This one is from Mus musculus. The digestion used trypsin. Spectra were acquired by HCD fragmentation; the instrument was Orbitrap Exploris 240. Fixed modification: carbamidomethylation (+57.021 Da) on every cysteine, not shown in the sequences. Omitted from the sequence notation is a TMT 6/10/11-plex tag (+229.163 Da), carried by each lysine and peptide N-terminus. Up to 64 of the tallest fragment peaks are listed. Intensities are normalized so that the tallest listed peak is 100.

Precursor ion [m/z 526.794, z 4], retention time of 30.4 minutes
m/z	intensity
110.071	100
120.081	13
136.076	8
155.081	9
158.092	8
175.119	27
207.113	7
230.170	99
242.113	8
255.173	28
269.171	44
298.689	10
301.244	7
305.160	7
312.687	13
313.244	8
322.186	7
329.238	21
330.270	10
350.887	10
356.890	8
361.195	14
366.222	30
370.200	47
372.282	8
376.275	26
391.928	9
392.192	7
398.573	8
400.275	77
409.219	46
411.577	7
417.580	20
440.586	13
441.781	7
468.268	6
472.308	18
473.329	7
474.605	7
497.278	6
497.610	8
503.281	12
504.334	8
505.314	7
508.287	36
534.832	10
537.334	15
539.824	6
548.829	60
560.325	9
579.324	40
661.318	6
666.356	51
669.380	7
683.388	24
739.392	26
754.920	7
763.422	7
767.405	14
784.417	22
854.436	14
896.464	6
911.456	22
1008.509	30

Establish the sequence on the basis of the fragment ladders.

The neutral mass of the precursor (m/z 526.794, 4+) is 2103.147 Da.

Beginning at water plus a proton (19.018), read the y ions from the C-terminus:
y1 175.119: +156.101 = R
y2 322.186: +147.067 = F
y3 409.219: +87.033 = S
y4 508.287: +99.068 = V
y5 579.324: +71.037 = A
y6 666.356: +87.032 = S
y7 767.405: +101.049 = T
y8 854.436: +87.031 = S
y9 911.456: +57.020 = G
y10 1008.509: +97.053 = P
From the last y ion up to MH+: 1095.65 = a gap that this step does not resolve

b series read N-terminus first; origin at a proton (1.007):
b1 329.238: +328.231 = V with the terminal +229.16
b2 400.275: +71.037 = A
b3 537.334: +137.059 = H
b5 739.392: +202.058 = maybe A + M, or D + S; order not shown

Between the cleavages of b 739.392 and y 1008.509, by the precursor mass: 357.26 = K(+229.16)

Sequence with mass gaps: VAH<gap 202.058>KPGSTSAVSFR.

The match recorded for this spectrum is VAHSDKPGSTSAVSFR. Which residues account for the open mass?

- SD: calculated 202.059, observed 202.058
Whole peptide: calculated 2103.148 Da, measured 2103.147.

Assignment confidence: 99%
Annotated peaks: 110.071 Imm-H; 120.081 Imm-F; 155.081 internal-PG; 158.092 y1-NH3; 175.119 y1; 230.170 whole tag; 242.113 internal-PGS; 269.171 b3++; 301.244 a1; 305.160 y2-NH3; 312.687 b4++; 322.186 y2; 329.238 b1; 361.195 b5-H2O++; 366.222 b6+++; 370.200 b5++; 372.282 a2; 392.192 y3-NH3; 398.573 b7+++; 400.275 b2; 409.219 y3; 417.580 b8+++; 508.287 y4; 537.334 b3; 539.824 b6-H2O++; 548.829 b6++; 560.325 internal-SDK; 579.324 y5; 666.356 y6; 669.380 b9++; 683.388 y11++; 739.392 b5; 763.422 b11++; 767.405 y7; 784.417 y13++; 854.436 y8; 911.456 y9; 1008.509 y10